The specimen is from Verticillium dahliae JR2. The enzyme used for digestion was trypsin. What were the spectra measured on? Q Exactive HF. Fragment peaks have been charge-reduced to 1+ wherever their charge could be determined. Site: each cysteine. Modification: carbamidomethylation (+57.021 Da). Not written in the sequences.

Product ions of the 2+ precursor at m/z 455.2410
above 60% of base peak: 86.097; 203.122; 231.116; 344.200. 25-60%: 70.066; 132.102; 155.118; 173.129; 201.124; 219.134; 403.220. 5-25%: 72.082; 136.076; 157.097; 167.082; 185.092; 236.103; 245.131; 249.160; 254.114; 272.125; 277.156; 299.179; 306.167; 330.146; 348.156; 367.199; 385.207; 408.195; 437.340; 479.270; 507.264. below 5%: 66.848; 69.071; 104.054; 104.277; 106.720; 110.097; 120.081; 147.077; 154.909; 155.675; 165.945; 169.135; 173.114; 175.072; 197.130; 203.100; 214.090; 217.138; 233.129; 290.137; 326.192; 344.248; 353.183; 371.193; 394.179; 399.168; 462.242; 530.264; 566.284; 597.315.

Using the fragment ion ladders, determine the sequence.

A precursor at m/z 455.2410 with charge 2+ means a neutral mass of 908.467 Da.

We read the y series from the C-terminus, starting from water plus a proton (19.018):
y1 132.102: +113.084 = L/I
y2 219.134: +87.032 = S
y3 306.167: +87.033 = S
y4 403.220: +97.053 = P
y5 566.284: +163.064 = Y
Subtract the last y ion from the whole peptide (MH+): 343.19 = residues left unassigned

The b series is read from the N-terminus and starts from a proton (1.007):
b2 231.116: +230.109 = a gap that may be E + T, or M + V (this step gives no order)
b3 344.200: +113.084 = L/I
b4 507.264: +163.064 = Y

These singly charged ions give only part of the sequence: <230.109>LYPSSL. L = Leu or Ile.

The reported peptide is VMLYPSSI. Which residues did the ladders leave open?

The gap of 230.109 is VM, calculated 230.109.
The peptide's calculated mass is 908.468 Da.

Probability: 99%
Peaks accounted for: 132.102 [y1], 219.134 [y2], 306.167 [y3], 403.220 [y4], 566.284 [y5], 231.116 [b2], 344.200 [b3], 507.264 [b4], 201.124 [y2-H2O], 385.207 [y4-H2O], 326.192 [b3-H2O], 203.122 [a2], 479.270 [a4], 147.077 [int SS-CO], 157.097 [int PS-CO], 167.082 [int PS-H2O], 175.072 [int SS], 185.092 [int PS], 217.138 [int ML-CO], 245.131 [int ML], 249.160 [int LY-CO], 254.114 [int PSS-H2O], 272.125 [int PSS], 277.156 [int LY], 330.146 [int YPS-H2O], 348.156 [int YPS], 408.195 [int MLY], 70.066 [Imm-P], 72.082 [Imm-V], 86.097 [Imm-L/I], 104.054 [Imm-M], 136.076 [Imm-Y]